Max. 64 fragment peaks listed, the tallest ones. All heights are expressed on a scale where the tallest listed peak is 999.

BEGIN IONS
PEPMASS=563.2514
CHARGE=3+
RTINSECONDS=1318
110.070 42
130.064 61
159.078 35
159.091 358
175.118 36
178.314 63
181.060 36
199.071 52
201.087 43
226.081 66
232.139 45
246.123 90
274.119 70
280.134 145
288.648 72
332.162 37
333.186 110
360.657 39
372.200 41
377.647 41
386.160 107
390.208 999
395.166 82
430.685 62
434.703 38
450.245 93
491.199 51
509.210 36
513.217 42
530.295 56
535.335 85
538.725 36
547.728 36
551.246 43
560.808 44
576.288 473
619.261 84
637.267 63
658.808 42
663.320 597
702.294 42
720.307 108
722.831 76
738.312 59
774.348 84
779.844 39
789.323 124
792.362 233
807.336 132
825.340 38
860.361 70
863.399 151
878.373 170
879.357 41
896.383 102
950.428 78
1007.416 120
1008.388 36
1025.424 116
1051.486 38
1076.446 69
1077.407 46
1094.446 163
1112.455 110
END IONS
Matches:
- ENAGHQTSAESWGTGR, near certain, 99%
Mods: none | Monoisotopic mass: 1686.7346 Da | Precursor mass error: -1.3 ppm | Backbone bonds with an ion: 14 of 15 | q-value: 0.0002 | Cleavage: one end was not made by the enzyme | Order not fixed by the main ion series: A3-G4
Ions assigned: immonium H = 110.07, SA internal = 159.08, immonium W = 159.09, y1 = 175.12, AE internal = 201.09, b2-18 = 226.08, y2 = 232.14, SW-28 internal = 246.12, SW internal = 274.12, y5-17(2+) = 280.13, y5(2+) = 288.65, y6(2+) = 332.16, y3 = 333.19, b7-18(2+) = 360.66, y4-18 = 372.20, y4 = 390.21, b5-18 = 491.20, b5 = 509.21, b10(2+) = 513.22, b11-18(2+) = 547.73, y5 = 576.29, b6-18 = 619.26, b6 = 637.27, y12(2+) = 658.81, y6 = 663.32, b7-18 = 720.31, y14(2+) = 722.83, b7 = 738.31, y7-18 = 774.35, y15(2+) = 779.84, y7 = 792.36, b8-18 = 807.34, b8 = 825.34, y8 = 863.40, b9-18 = 878.37, b9-17 = 879.36, b9 = 896.38, y9 = 950.43, b10-18 = 1007.42, b10-17 = 1008.39, b10 = 1025.42, y10 = 1051.49, b11-18 = 1094.45, b11 = 1112.46

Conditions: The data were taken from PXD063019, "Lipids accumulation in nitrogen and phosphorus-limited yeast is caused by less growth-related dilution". The study covers Yarrowia lipolytica and Rhodotorula toruloides. Sample conditions: strain: IFO0880; material: cells; method: label-free data-dependent acquisition, Orbitrap Fusion Lumos. Cleaved with trypsin. Fragmentation | HCD.